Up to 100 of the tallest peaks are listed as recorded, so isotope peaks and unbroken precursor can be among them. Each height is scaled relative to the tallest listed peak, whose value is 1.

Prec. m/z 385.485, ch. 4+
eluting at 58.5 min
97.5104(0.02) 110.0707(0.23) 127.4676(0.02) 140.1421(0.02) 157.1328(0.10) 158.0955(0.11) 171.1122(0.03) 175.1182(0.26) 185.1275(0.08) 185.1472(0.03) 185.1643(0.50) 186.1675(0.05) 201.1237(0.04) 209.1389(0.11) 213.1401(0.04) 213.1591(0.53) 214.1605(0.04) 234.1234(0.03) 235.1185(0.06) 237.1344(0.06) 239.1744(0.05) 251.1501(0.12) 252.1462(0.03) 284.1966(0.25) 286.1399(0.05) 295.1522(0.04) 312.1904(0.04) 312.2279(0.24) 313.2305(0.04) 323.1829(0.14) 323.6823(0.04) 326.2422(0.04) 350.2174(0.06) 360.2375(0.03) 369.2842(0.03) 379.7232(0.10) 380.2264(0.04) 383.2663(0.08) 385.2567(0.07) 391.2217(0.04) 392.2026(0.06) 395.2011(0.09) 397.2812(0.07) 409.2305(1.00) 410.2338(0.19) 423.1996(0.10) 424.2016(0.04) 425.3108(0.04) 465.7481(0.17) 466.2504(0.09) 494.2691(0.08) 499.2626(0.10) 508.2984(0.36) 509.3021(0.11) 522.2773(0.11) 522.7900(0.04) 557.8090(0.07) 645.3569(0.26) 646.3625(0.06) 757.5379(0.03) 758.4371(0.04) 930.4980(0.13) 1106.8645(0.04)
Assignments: 175.1182 = y1 +R | 409.2305 = y3 +PH | 508.2984 = y4 +V | 645.3569 = y5 +H | 323.1829 = y5^2+ | 758.4371 = y6 +L | 379.7232 = y6^2+ | 930.4980 = y8 +GD | 465.7481 = y8^2+ | 557.8090 = y10^2+ +AL | 213.1591 = b2 +VL | 312.2279 = b3 +V | 425.3108 = b4 +L | 295.1522 = y2-NH3 | 391.2217 = y3-H2O | 392.2026 = y3-NH3 | 185.1643 = a2 | 157.1328 = internal-LA-CO | 171.1122 = internal-LG | 185.1275 = internal-LA | 209.1389 = internal-HV-CO | 235.1185 = internal-PH | 237.1344 = internal-HV | 251.1501 = internal-LH | 284.1966 = internal-VLA | 286.1399 = internal-LGD | 326.2422 = internal-LVL | 350.2174 = internal-LHV | 397.2812 = internal-LVLA | 423.1996 = internal-GDLH | 110.0707 = H immonium | 186.1675 = a2 13C | 214.1605 = b2 13C | 313.2305 = b3 13C | 323.6823 = y5^2+ 13C | 380.2264 = y6^2+ 13C | 410.2338 = y3 13C | 424.2016 = internal-GDLH 13C | 466.2504 = y8^2+ 13C | 509.3021 = y4 13C | 646.3625 = y5 13C
Peptide matches: {"VLVLALGDLHVPHR": "near certain, 99%"}
Modifications: none
Formula: C71H119N21O17
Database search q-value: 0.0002
From protein: Vacuolar protein sorting-associated protein 29 (VPS29, Q9STT2)
Location: 2-15
Species: Arabidopsis thaliana
Precursor neutral mass: 1537.911 Da
Order taken from the database: V1-L2, A5-L6, G7-D8, P12-H13

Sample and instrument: The sample was prepared from Arabidopsis thaliana. Conditions of this sample: material: seedlings; time: 1 week old; genotype: gyf-1 complemented with pGYF1-GYF1-GFP; treatment: GFP-Trap pull-down; extract: GFP-Trap immunoprecipitate, on-bead digest. Digestion protease: trypsin. Instrument used: Orbitrap Eclipse. Fragmentation used: HCD.